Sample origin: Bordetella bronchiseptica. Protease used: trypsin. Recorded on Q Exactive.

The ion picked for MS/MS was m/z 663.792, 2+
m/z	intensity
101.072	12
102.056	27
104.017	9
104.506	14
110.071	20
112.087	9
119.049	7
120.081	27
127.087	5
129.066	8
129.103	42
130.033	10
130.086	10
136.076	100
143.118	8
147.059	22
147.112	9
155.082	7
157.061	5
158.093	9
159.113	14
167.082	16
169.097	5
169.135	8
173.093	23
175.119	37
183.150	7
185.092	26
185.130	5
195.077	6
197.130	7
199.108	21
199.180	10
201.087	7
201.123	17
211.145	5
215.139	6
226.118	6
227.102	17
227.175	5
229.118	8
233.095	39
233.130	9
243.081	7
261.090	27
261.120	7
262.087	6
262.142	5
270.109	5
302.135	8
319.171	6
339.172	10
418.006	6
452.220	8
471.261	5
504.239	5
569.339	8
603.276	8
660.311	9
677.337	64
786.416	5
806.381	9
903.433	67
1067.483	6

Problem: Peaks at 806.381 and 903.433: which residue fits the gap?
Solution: Gap of 97.052 observed, consistent with residue mass 97.053 for proline (P).

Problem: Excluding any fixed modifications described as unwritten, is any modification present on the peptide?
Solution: No, there is none to report.

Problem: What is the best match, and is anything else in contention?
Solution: EMYPEPQNYR
Conf.: 99%
Other candidates: -

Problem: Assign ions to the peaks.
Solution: y1 175.119 | y5 677.337 | y5++ 339.172 | y6 806.381 | y7 903.433 | b2 261.090 | y1-NH3 158.093 | y5-NH3 660.311 | b2-H2O 243.081 | a1 102.056 | a2 233.095 | int. PE-CO 199.108 | int. PQ 226.118 | int. PE 227.102 | imm Q 101.072 | imm R-NH3 112.087 | imm Y 136.076

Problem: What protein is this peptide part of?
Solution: Pantothenate synthetase (panC, Q7WF42), residues 94 to 103.

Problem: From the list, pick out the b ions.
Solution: b2.

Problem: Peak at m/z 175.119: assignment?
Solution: The ion y1 accounts for m/z 175.119: the last residue (R), charge 1+.

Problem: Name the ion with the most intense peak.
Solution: That peak, m/z 136.076, is imm Y: the immonium ion of tyrosine.